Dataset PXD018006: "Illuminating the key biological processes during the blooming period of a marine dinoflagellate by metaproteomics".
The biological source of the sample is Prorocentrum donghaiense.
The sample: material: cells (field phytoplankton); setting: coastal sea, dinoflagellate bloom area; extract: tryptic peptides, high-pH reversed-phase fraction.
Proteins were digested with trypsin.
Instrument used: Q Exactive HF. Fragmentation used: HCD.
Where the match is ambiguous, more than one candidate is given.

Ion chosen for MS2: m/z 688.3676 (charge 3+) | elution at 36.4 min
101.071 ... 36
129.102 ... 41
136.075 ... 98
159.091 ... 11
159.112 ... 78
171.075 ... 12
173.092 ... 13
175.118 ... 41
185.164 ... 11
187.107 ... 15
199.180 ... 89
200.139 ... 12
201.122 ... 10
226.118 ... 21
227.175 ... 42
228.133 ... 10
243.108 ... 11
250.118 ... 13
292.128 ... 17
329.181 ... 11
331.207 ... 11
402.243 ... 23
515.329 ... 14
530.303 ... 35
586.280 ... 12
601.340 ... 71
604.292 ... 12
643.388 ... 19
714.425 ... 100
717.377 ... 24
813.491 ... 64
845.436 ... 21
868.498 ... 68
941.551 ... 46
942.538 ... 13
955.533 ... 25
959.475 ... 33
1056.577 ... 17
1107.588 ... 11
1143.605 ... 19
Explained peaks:
mz,ion
175.118,y1+
402.243,y3+
530.303,y4+
200.139,b2+
329.181,b3+
604.292,b6+
717.377,b7+
845.436,b8+
959.475,b9+
586.280,b6-H2O+
101.071,Imm-Q
Shortlist:
1. KAETSSLQNFQVLSQNLR: 98%
Modified residues: none | Elemental formula: C88H147N27O30 | Calculated monoisotopic mass: 2062.0807 Da | Error: +0.1 ppm | Matched intensity: 21% | Bond coverage: 9 of 17 | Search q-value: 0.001 | Observed mass: 2062.081 Da | Order taken from the database: K1-A2, T4-S6, F10-S14, N16-L17